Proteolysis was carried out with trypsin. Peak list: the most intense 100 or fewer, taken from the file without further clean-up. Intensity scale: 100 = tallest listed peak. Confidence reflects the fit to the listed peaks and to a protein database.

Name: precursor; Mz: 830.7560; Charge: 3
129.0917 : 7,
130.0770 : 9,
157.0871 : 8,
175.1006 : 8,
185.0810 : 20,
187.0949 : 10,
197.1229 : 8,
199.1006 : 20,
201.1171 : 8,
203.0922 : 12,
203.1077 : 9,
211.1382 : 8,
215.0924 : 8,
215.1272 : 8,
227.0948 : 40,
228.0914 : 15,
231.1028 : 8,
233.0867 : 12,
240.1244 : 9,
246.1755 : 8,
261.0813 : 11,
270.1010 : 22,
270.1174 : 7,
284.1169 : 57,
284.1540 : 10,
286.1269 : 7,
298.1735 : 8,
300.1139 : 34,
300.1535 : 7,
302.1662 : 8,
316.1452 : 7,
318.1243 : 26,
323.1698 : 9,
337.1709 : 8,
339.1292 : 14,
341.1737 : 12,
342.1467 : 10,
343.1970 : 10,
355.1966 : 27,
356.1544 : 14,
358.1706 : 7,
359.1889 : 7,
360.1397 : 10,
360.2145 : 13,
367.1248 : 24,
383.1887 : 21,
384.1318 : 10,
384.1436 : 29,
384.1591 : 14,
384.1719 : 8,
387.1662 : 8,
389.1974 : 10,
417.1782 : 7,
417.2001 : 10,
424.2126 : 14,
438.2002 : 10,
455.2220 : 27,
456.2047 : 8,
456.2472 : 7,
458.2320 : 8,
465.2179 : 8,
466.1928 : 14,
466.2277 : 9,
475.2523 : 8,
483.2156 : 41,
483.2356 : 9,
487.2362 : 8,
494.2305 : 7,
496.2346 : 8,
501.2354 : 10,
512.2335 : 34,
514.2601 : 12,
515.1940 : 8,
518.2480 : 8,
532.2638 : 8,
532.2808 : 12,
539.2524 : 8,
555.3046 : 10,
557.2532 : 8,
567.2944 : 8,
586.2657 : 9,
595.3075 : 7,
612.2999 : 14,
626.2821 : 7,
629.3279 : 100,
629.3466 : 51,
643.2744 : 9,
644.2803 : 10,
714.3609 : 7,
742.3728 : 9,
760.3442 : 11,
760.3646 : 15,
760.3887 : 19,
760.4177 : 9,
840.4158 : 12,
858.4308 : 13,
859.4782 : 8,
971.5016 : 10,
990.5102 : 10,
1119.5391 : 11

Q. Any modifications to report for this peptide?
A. No, there is none to report.

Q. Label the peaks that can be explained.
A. 246.18 = y2 +VK; 360.21 = y3 +N; 475.25 = y4 +D; 532.28 = y5 +G; 629.33 = y6 +P; 760.36 = y7 +M; 990.51 = y9 +MV; 1119.54 = y10 +E; 858.43 = y16^2+; 203.11 = b2 +TT; 318.12 = b3 +D; 417.20 = b4 +V; 518.25 = b5 +T; 343.20 = y3-NH3; 458.23 = y4-NH3; 514.26 = y5-H2O; 612.30 = y6-NH3; 742.37 = y7-H2O; 487.24 = y9-NH3^2+; 300.11 = b3-H2O; 557.25 = b6-H2O; 644.28 = b7-H2O; 971.50 = b10-H2O; 286.13 = int MPG; 359.19 = int TGSI; 383.19 = int PEGV; 384.16 = int PGDN; 417.18 = int GVEM; 483.22 = int PGDNV; 512.23 = int PEGVE; 643.27 = int PEGVEM

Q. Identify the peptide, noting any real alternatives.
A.
* TTDVTGSITLPEGVEMVMPGDNVK - very high

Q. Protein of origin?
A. Elongation factor Tu (tuf, P56003, Helicobacter pylori), residues 340 to 363.

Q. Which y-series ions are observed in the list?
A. y2, y3, y4, y5, y6, y7, y9, y10 and y16.

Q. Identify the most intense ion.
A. The signal at m/z 629.3279 corresponds to y6, namely the last 6 residues (PGDNVK), charge 1+.

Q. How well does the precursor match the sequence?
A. +17.3 ppm, based on a calculated m/z of 830.7416.